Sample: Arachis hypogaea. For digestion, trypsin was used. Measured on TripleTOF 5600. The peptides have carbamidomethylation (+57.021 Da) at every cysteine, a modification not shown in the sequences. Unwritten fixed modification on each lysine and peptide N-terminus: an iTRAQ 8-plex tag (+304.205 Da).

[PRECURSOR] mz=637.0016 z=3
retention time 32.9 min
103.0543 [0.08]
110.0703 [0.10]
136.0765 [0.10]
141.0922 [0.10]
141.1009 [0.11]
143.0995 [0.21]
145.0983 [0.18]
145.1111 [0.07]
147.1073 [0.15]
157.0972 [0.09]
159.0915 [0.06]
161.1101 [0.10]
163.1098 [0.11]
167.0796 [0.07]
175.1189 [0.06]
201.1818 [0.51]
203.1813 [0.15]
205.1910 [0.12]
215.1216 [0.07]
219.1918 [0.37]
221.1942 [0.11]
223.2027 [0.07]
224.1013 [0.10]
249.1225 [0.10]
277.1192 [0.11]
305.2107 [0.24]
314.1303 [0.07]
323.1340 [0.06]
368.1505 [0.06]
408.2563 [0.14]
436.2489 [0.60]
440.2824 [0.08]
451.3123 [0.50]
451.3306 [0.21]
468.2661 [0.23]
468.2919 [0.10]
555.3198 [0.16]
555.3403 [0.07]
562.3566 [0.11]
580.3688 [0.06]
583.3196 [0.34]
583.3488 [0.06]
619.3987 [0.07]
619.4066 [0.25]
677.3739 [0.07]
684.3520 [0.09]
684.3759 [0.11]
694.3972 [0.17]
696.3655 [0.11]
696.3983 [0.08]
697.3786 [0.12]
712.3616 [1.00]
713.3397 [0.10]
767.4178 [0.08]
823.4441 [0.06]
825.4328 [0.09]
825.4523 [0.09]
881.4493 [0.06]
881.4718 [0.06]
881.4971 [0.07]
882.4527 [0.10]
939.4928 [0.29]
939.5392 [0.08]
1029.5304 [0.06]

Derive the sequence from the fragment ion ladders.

The precursor, m/z 637.0016 with charge state 3+, has neutral mass 1907.983 Da.

y ions, from the C-terminus, starting at water plus a proton (19.018):
y1 451.3123: +432.2945 = K(+304.21)
y2 580.3688: +129.0565 = E
y3 694.3972: +114.0284 = N
y4 823.4441: +129.0469 = E
Subtract the last y ion from the whole peptide (MH+): 1085.55 = a gap (residues unknown)

b ions in order from the N-terminus, measured from a proton (1.007):
b1 436.2489: +435.2416 = M with the terminal +304.21
b2 583.3196: +147.0707 = F
b3 712.3616: +129.0420 = E
b4 825.4523: +113.0907 = L/I
b5 939.4928: +114.0405 = N

The complement of y 823.4441 lies 147.06 from b 939.4928: F

Matched to MFEINFENEK, 1907.991 Da calc. The steps do not tell L from I, so the letters chosen there are not shown by the ladders.

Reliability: very high
Fragment assignments: 305.2107 intact tag | 408.2563 a1 | 436.2489 b1 | 451.3123 y1 | 555.3198 a2 | 562.3566 y2-H2O | 580.3688 y2 | 583.3196 b2 | 677.3739 y3-NH3 | 684.3759 a3 | 694.3972 y3 | 712.3616 b3 | 823.4441 y4 | 825.4523 b4 | 939.4928 b5